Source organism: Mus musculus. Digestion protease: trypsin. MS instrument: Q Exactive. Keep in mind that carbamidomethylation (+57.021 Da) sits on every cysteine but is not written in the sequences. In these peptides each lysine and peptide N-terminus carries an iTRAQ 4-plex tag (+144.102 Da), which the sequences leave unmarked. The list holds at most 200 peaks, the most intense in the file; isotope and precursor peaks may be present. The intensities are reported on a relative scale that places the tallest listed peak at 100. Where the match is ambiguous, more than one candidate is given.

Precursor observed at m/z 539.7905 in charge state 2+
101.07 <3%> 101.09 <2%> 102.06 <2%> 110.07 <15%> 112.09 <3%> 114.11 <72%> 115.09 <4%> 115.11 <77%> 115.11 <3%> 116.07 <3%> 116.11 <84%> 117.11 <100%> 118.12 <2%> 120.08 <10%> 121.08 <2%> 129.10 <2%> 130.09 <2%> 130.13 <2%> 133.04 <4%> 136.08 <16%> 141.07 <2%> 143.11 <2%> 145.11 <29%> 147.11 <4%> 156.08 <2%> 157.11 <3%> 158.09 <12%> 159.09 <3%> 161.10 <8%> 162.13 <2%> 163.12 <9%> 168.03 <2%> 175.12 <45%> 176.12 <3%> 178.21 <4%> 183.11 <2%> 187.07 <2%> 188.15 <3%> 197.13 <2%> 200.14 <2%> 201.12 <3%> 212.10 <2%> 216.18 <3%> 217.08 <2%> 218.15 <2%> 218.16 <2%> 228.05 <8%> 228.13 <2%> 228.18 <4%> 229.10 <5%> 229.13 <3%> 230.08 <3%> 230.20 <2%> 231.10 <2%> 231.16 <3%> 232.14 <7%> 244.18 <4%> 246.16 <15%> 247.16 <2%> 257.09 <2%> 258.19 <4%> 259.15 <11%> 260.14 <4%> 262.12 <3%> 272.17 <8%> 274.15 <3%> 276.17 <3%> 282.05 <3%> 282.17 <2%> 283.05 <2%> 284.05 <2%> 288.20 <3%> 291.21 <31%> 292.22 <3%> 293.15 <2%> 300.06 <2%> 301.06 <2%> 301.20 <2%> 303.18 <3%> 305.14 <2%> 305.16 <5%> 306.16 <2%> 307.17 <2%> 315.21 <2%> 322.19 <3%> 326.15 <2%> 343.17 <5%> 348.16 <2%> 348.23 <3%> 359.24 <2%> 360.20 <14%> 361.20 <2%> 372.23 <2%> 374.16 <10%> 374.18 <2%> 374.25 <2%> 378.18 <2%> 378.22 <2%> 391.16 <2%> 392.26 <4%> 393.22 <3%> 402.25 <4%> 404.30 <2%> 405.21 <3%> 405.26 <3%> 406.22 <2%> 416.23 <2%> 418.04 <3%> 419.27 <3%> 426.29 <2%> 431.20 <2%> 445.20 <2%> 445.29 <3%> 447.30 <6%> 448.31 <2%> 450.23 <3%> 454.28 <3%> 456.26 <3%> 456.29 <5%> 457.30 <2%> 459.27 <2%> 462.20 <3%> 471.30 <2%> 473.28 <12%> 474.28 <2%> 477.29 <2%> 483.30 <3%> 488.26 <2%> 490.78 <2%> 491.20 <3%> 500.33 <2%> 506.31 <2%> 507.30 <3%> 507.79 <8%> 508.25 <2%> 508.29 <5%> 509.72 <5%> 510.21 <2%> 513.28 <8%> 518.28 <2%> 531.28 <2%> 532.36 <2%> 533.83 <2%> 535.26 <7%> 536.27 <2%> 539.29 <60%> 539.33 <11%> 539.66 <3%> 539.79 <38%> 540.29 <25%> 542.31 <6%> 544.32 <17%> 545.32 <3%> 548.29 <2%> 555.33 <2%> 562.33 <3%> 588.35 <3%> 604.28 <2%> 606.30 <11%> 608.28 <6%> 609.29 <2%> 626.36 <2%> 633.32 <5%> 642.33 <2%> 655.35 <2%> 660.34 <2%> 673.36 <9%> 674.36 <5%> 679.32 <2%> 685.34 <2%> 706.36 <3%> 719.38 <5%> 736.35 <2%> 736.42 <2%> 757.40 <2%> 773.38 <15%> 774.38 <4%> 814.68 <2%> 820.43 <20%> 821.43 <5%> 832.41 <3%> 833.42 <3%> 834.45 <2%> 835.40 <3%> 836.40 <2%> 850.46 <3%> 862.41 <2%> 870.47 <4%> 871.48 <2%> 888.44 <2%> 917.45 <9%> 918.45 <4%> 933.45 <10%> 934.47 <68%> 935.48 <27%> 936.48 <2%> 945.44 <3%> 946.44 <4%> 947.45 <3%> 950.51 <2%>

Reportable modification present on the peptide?
None to report.

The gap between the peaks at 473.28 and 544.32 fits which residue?
A residue mass of 71.04, that of alanine (A), matches the observed gap of 71.04.

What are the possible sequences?
* NFEALNAR: high

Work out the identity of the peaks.
y(1) at 175.12, y(2) at 246.16, y(3) at 360.20, y(4) at 473.28, y(5) at 544.32, y(6) at 673.36, y(7) at 820.43, b(1) at 259.15, b(2) at 406.22, b(3) at 535.26, b(4) at 606.30, b(5) at 719.38, b(6) at 833.42, y(1)-H2O at 157.11, y(1)-NH3 at 158.09, y(2)-NH3 at 229.13, y(3)-NH3 at 343.17, y(4)-NH3 at 456.26, y(6)-H2O at 655.35, a(1) at 231.16, a(2) at 378.22, precursor-NH3^2 at 531.28, precursor^2 at 539.79, internal-FEA at 348.16, E immonium at 102.06, R-NH3 immonium at 112.09, F immonium at 120.08, intact tag at 145.11, tag reporter at 114.11, tag reporter at 115.11, tag reporter at 115.11, tag reporter at 116.11, tag reporter at 117.11, tag reporter M+1 at 118.12, F immonium M+1 at 121.08, y(1) M+1 at 176.12, y(2) M+1 at 247.16, y(3) M+1 at 361.20, y(4) M+1 at 474.28, b(3) M+1 at 536.27, precursor^2 M+1 at 540.29, y(5) M+1 at 545.32, y(6) M+1 at 674.36, y(7) M+1 at 821.43

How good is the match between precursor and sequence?
The m/z should be 539.7917 in theory, so the error is -2.3 ppm.

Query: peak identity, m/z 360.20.
It is y(3) at m/z 360.20: the last 3 residues (NAR), charge 1+.

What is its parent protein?
Chromodomain-helicase-DNA-binding protein 4 (Chd4, Q6PDQ2), residues 986 to 993.

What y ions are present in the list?
y1, y2, y3, y4, y5, y6 and y7.